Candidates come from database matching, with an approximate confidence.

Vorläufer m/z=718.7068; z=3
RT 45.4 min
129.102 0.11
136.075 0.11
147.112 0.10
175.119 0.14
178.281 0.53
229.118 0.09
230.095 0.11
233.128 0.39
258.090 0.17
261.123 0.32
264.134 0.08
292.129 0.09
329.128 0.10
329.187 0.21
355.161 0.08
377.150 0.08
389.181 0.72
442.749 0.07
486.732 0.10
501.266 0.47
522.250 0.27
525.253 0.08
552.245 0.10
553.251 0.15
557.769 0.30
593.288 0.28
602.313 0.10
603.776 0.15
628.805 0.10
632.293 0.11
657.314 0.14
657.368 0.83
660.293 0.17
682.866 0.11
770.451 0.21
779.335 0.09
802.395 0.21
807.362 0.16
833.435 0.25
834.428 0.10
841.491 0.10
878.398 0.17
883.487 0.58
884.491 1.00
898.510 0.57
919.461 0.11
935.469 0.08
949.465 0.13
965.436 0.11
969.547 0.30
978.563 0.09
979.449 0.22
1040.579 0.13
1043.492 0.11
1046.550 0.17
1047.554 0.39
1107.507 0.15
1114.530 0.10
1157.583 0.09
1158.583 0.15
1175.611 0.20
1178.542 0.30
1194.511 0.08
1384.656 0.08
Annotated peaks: 175.12 y_1, 657.37 y_6, 329.19 y_6^2, 770.45 y_7, 841.49 y_8, 898.51 y_9, 969.55 y_10, 1040.58 y_11, 229.12 b_2, 486.73 b_9^2, 1043.49 b_10, 522.25 b_10^2, 1114.53 b_11, 557.77 b_11^2, 593.29 b_12^2, 628.81 b_13^2, 657.31 b_14^2, 1384.66 b_15
Best candidate: VEVRPSC[Carbamidomethyl]SGAAAAGALPQGLSR
Certainty: fairly high, 90%
PTMs: carbamidomethylation on C7
Theoretical neutral mass: 2153.1011 Da
Cleavages seen: 10 of 21
Residues whose order the peaks leave open: V1-E2, V3-G9, P17-S21

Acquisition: In terms of species, the sample is from Homo sapiens. The study asks how the lysosomal protein TMEM55B coordinates cellular responses to oxidative stress. GFP-tagged TMEM55B (wild type or the PPXY-motif mutant P66A) was immunoprecipitated from U2OS cells treated with or without sodium arsenite, and the interactors and ubiquitination sites of TMEM55B were identified by mass spectrometry. Recorded for this sample: strain: U2OS; material: cells; genotype: overexpression of TMEM55B-GFP; extract: GFP immunoprecipitation, gel bands. Enzyme used for proteolysis: trypsin. Note that the data were acquired on Orbitrap Fusion Lumos with HCD fragmentation.